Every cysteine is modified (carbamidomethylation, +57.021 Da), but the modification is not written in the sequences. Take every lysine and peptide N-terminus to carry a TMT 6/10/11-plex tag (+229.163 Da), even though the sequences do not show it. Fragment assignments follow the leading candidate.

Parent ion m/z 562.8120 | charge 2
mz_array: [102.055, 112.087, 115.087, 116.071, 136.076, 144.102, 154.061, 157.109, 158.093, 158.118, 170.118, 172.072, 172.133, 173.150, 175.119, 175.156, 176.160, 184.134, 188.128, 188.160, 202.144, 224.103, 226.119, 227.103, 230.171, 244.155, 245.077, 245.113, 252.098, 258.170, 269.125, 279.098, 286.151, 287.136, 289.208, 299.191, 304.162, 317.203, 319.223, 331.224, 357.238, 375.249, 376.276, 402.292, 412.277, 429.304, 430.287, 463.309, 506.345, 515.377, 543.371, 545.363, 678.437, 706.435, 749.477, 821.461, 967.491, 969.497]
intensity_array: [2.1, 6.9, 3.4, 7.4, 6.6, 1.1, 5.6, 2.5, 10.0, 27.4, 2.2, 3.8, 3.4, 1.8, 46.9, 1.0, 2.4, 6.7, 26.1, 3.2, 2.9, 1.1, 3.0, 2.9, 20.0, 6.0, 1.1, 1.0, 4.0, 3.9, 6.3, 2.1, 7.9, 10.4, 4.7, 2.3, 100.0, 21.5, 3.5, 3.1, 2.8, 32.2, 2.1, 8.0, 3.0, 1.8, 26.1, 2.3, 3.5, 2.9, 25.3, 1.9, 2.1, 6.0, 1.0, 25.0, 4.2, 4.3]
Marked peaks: y1+ +R (175.119), y2+ +E (304.162), b1+ +S (317.203), b2+ +I (430.287), b3+ +L (543.371), b4+ +Y (706.435), b5+ +D (821.461), y1-H2O+ (157.109), y1-NH3+ (158.093), y2-H2O+ (286.151), y2-NH3+ (287.136), b2-H2O+ (412.277), a1+ (289.208), a2+ (402.292), a3+ (515.377), a4+ (678.437), internal DE (245.077), internal YD (279.098), imm. E (102.055), imm. R-NH3 (112.087), imm. Y (136.076), tag ion (230.171)
Sequence: SILYDER, 0.99
Elemental formula: C47[13C]4H82N11[15N]O16; Calculated mass: 1123.6076 Da; Precursor error: +1.6 ppm; Share of listed intensity explained: 64%; Cleavages seen: 6 of 6; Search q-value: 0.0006; Organism: Mus musculus; Precursor neutral mass: 1123.609 Da; Order not shown by the fragments: none

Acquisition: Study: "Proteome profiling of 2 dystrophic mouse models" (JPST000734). Derived from Mus musculus. Conditions of this sample: strain: C57BL/6 background; material: tibialis anterior muscle; health: mixed: healthy and Duchenne muscular dystrophy models; time: 16 weeks of age; multiplexed genotypes: wild type, mdx, mdx52 (3 mice each); fraction: IEF fraction 45. Proteolysis was carried out with trypsin. Mass spectrometer: Q Exactive. Fragmentation method: HCD.